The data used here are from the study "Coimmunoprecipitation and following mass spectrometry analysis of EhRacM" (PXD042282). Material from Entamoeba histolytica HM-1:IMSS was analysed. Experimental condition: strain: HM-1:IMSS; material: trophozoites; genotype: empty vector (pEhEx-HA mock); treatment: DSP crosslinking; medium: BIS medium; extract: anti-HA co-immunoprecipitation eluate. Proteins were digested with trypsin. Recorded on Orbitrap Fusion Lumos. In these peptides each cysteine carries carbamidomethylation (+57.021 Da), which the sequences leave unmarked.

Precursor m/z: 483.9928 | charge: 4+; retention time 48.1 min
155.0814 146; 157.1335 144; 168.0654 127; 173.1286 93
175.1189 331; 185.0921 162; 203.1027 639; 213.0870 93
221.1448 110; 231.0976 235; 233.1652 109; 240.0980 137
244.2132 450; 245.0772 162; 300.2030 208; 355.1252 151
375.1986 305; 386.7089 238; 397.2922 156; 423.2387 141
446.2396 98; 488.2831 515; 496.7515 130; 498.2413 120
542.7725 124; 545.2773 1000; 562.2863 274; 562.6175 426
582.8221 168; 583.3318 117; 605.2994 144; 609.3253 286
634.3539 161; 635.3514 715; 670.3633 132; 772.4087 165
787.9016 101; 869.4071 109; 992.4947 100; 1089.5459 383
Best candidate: TEQDEIKPGYHFIAER
Reliability: 99%
Modified residues: none
Mass error: +2.2 ppm
Share of listed intensity explained: 60%
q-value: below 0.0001
Observed mass: 1931.942 Da
Residues the ladder does not order: T1-E2, D4-I6, G9-Y10, A14-E15
What each peak is: internal PG (155.08), y1 (175.12), a2 (203.10), b2-H2O (213.09), b2 (231.10), internal DE (245.08), y3 (375.20), y6^2+ (386.71), internal KPGY (446.24), y4 (488.28), y8^2+ (496.75), y9^2+ (545.28), y10^2+ (609.33), y5 (635.35), y6 (772.41), y13^2+ (787.90), y8 (992.49), y9 (1089.55)